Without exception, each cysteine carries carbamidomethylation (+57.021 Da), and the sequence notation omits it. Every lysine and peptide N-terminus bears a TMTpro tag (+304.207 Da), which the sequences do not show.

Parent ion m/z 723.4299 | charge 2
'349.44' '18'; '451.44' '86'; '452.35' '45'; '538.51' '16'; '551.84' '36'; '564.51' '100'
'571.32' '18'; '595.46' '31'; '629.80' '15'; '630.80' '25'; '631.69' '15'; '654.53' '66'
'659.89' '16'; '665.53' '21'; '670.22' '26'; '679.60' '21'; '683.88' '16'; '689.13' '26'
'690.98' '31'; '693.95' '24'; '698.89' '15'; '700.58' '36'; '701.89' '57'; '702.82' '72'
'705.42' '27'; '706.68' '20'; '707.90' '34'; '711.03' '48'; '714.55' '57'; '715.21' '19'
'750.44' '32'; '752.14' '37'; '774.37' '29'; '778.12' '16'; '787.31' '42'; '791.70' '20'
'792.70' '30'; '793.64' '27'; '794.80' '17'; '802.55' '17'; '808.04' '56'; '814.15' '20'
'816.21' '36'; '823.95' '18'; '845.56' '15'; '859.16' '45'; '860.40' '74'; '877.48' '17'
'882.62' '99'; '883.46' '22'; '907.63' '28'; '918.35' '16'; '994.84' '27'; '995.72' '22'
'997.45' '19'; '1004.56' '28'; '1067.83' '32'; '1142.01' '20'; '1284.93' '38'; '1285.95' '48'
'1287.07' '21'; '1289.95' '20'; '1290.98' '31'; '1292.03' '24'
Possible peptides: {"FSDLDLK": "firm"}
Modified residues: only the fixed ones | Elemental formula: C54[13C]14H110N10[15N]4O19 | Calculated mass: 1444.8423 Da | Intensity explained: 24% | Observed mass: 1444.845 Da | Order not shown by the fragments: F1-S2
Peaks accounted for:
y1: 451.44
y2: 564.51
b3: 654.53
y3: 679.60
precursor-H2O^2: 714.55
y4: 792.70
b5: 882.62
b5 iso1: 883.46
y5: 907.63

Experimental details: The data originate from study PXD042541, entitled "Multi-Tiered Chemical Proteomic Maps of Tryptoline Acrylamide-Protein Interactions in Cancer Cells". The biological source of the sample is Homo sapiens. Sample conditions: strain: Ramos; material: cells. The protease used was trypsin. Dissociation method: CID. Fragment masses are of low resolution, good to about 0.5 m/z.